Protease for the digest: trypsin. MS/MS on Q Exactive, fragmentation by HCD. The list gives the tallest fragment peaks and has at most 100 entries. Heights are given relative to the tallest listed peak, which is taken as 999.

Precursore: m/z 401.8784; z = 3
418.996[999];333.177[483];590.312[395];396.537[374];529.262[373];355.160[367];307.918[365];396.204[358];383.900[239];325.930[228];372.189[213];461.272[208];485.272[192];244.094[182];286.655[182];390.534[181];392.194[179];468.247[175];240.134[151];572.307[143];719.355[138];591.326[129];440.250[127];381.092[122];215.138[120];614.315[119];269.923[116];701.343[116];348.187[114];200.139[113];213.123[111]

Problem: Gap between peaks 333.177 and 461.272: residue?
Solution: That is a gap of 128.095, so it matches lysine (K) (residue mass 128.095).

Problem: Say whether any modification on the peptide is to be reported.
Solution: No, none to report.

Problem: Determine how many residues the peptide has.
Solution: Length: 10 residues.

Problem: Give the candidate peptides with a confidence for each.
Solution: KENIEEKGEK (confident, 99%)

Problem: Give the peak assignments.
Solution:
| m/z | ion |
|---|---|
| 333.177 | y3 |
| 590.312 | y5 |
| 396.537 | p-NH3^3 13C |
| 529.262 | b9^2 |
| 355.160 | b3-NH3 |
| 396.204 | p-NH3^3 |
| 372.189 | b3 |
| 461.272 | y4 |
| 485.272 | b4 |
| 244.094 | int. EN |
| 286.655 | y5-H2O^2 |
| 468.247 | b4-NH3 |
| 240.134 | b2-H2O |
| 572.307 | y5-H2O |
| 719.355 | y6 |
| 614.315 | b5 |
| 701.343 | y6-H2O |

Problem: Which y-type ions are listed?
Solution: y3, y4, y5 and y6.

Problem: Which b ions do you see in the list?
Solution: b3, b4, b5 and b9.